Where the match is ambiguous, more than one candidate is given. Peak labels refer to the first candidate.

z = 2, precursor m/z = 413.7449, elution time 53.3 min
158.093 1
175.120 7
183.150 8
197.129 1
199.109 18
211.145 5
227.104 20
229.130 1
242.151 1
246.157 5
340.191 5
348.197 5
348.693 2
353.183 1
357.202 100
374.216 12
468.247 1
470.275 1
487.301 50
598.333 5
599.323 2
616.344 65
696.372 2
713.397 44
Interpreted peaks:
| m/z | ion |
|---|---|
| 175.120 | y1 +R |
| 246.157 | y2 +A |
| 374.216 | y3 +Q |
| 487.301 | y4 +L |
| 616.344 | y5 +E |
| 713.397 | y6 +P |
| 357.202 | y6²⁺ |
| 211.145 | b2 +LP |
| 340.191 | b3 +E |
| 158.093 | y1-NH3 |
| 229.130 | y2-NH3 |
| 470.275 | y4-NH3 |
| 598.333 | y5-H2O |
| 599.323 | y5-NH3 |
| 696.372 | y6-NH3 |
| 348.197 | y6-H2O²⁺ |
| 183.150 | a2 |
| 199.109 | int. PE-CO |
| 227.104 | int. PE |
| 242.151 | int. LQ |
| 468.247 | int. PELQ |
Rank 1: LPELQAR
P(correct): 99%
Molecular formula: C36H63N11O11 | Monoisotopic mass: 825.4709 Da | Precursor mass error: +5.3 ppm | Share of listed intensity explained: 99% | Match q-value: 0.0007 | Source protein: Stimulator of interferon genes protein (STING1, Q86WV6) | Protein positions: 172-178 | Species: Homo sapiens | Measured neutral mass: 825.475 Da

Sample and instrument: Sample species: Homo sapiens. Proteolysis was carried out with trypsin. Tandem mass spectra were obtained on Q Exactive by means of HCD fragmentation.